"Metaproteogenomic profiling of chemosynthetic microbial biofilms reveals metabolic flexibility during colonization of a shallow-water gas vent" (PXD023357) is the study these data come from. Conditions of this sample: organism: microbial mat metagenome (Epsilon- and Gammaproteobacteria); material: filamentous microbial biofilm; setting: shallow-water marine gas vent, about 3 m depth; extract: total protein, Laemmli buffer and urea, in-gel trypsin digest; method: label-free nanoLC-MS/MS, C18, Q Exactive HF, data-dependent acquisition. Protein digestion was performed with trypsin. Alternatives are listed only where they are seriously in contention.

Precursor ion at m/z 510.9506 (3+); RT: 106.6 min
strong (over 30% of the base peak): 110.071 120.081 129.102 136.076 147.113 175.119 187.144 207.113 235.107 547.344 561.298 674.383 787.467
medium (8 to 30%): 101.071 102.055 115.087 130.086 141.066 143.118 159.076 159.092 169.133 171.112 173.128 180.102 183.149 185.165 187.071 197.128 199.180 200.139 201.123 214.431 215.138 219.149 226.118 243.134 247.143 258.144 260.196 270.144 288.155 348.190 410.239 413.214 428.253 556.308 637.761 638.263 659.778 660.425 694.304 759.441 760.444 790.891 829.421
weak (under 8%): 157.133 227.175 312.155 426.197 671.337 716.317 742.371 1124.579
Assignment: AN[Deamidated]KLQADEISSIIK, 0.95
Modified residues: deamidation on N2
Theoretical neutral mass: 1529.8301 Da
Explained intensity: 31%
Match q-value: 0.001
Precursor neutral mass: 1529.830 Da
Order not shown by the fragments: A1-N2, K3-L4, A6-D7
Annotation: 147.113 y1, 260.196 y2, 187.144 y3^2, 547.344 y5, 660.425 y6, 187.071 b2, 428.253 b4, 556.308 b5, 742.371 b7, 129.102 y1-H2O, 130.086 y1-NH3, 410.239 b4-H2O, 270.144 b5-NH3^2, 159.076 a2, 288.155 ISS internal, 101.071 Imm-Q, 102.055 Imm-E